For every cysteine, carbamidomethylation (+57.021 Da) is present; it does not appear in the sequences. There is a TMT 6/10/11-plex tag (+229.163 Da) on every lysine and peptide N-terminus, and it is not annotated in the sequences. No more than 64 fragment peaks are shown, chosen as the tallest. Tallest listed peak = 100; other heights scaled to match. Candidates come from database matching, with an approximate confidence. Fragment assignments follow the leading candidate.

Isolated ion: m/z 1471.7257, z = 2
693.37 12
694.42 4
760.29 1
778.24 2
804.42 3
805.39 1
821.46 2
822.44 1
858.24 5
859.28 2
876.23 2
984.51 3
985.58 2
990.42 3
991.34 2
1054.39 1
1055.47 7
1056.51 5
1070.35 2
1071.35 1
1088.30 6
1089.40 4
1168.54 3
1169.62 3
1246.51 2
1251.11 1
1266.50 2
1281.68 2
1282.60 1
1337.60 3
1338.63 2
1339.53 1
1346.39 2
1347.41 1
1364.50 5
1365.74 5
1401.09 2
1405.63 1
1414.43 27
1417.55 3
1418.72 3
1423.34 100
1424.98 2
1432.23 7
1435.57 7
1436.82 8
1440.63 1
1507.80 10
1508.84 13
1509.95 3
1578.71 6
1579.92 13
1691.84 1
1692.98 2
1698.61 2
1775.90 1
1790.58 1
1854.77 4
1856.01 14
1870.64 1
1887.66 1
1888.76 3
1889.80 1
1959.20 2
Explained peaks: 693.37 is y4; 821.46 is y5 +Q; 984.51 is y6 +Y; 1055.47 is y7 +A; 1168.54 is y8 +I; 1281.68 is y9 +I; 1507.80 is y11 +PE; 1578.71 is y12 +A; 1088.30 is b7; 1364.50 is b9 +YI; 1435.57 is b10 +A; 804.42 is y5-NH3; 778.24 is b5-H3PO4; 858.24 is b5-H2O; 990.42 is b7-H3PO4; 1070.35 is b7-H2O; 1266.50 is b9-H3PO4; 1337.60 is b10-H3PO4; 1417.55 is b10-H2O; 694.42 is y4 iso1; 805.39 is y5-NH3 iso1; 822.44 is y5 iso1; 991.34 is b7-H3PO4 iso1; 1056.51 is y7 iso1; 1071.35 is b7-H2O iso1; 1089.40 is b7 iso1; 1282.60 is y9 iso1; 1338.63 is b10-H3PO4 iso1
Leading candidate: TFCGT[Phospho]PDYIAPEIIAYQPYGK
Estimated confidence: moderate, 80%
Close rivals: T[Phospho]FCGTPDYIAPEIIAYQPYGK (very weak, 15%)
The site of the modification is ambiguous.
Neutral mass: 2941.437 Da

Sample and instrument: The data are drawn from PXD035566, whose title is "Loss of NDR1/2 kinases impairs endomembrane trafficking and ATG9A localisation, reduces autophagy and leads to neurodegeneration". The sample under study is from Mus musculus. The enzyme used for digestion was trypsin. Instrument and fragmentation method: Orbitrap Eclipse, CID. MS2 resolution: low (0.5 m/z tolerance).